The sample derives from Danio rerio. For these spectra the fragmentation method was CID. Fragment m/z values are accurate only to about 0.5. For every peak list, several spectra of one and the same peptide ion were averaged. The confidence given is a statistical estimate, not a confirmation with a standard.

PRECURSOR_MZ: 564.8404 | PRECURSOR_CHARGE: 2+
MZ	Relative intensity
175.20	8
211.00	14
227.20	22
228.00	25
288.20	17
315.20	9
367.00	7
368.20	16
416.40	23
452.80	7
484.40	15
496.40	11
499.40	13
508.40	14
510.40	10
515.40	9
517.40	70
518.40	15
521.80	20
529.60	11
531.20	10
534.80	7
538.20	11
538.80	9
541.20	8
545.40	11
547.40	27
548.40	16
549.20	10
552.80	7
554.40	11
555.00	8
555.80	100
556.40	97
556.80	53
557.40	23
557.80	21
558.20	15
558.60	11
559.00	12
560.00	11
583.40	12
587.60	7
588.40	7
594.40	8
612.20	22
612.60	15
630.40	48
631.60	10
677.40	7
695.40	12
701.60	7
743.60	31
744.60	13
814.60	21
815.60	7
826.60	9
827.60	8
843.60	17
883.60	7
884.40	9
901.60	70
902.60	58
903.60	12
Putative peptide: VQSALLTLQR - very high
Modified residues: none
Molecular formula: C49H89N15O15
Share of listed intensity explained: 42%
Explained peaks: y1 175.20 | b3 315.20 | b4-H2O 368.20 | y3 416.40 | b5 499.40 | y9²⁺ 515.40 | y4 517.40 | y4+i 518.40 | precursor-H2O²⁺ 555.80 | b6-H2O 594.40 | b6 or y5-H2O 612.60 | y5 630.40 | y5+i 631.60 | b7-H2O 695.40 | y6 743.60 | y6+i 744.60 | y7 814.60 | y7+i 815.60 | b8 826.60 | y8-H2O 883.60 | y8 901.60